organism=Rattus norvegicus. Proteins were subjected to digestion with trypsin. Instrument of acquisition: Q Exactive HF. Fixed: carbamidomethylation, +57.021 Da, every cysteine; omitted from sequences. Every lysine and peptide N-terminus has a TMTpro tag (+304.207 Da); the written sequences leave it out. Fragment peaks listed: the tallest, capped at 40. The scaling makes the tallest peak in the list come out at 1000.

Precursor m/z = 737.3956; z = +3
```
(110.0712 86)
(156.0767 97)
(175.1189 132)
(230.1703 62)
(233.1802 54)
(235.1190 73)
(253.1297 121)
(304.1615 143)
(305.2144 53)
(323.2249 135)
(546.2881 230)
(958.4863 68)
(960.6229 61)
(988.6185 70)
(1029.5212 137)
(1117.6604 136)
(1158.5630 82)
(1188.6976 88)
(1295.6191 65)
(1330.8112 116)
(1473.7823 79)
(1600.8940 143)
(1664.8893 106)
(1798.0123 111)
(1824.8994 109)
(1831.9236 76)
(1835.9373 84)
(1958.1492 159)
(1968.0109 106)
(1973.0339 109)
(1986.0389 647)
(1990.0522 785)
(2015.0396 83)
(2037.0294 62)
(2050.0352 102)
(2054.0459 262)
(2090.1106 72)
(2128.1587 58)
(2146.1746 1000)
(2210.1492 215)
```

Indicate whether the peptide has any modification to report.
Yes, specifically oxidation on M6.

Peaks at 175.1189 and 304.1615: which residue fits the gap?
The spacing of 129.0426 matches glutamate (E), whose residue mass is 129.0426.

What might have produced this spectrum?
NKHEAM(ox)ITDLEER - confident, 99%

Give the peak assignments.
110.0712,imm(H)
175.1189,y1
304.1615,y2
305.2144,whole tag
546.2881,y4
958.4863,y8-CH4SO
960.6229,a3
988.6185,b3
1029.5212,y9-CH4SO
1117.6604,b4
1158.5630,y10-CH4SO
1188.6976,b5
1295.6191,y11-CH4SO
1600.8940,b9-CH4SO
1664.8893,b9

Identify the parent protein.
Myosin-9 (Myh9, Q62812), residues 1023 to 1035.

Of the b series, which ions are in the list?
b3, b4, b5 and b9.

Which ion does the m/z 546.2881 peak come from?
What appears at m/z 546.2881 is y4, namely the last 4 residues (LEER), charge 1+.